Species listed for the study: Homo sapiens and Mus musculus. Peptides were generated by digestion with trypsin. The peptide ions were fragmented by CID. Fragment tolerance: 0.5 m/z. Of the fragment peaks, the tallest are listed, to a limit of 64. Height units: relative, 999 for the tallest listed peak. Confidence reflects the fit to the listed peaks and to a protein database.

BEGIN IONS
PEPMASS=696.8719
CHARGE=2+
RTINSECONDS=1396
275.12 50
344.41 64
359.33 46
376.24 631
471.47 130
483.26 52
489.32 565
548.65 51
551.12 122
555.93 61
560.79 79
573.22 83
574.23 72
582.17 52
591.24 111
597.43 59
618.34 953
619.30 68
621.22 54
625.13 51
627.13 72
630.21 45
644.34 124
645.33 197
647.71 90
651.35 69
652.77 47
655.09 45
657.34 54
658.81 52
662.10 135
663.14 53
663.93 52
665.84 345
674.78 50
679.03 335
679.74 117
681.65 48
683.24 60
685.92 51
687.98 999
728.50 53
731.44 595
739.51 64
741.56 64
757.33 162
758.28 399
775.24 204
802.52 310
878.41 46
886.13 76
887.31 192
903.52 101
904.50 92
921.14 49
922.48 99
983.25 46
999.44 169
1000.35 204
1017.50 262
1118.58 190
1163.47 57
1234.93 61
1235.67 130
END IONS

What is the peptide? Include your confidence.
C[Carbamidomethyl]NTNTAIELK[TMT6plex]
ID confidence: 99%

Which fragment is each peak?
376.24  y1
489.32  y2
618.34  y3
731.44  y4
802.52  y5
903.52  y6
1118.58  y8
275.12  b2
591.24  b5
662.10  b6
775.24  b7
573.22  b5-H2O
644.34  b6-H2O
757.33  b7-H2O
758.28  b7-NH3
887.31  b8-NH3
999.44  b9-H2O
1000.35  b9-NH3
1017.50  y7 or b9
687.98  prec-H2O²⁺
619.30  y3 13C
663.14  b6 13C

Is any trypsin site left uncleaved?
None present.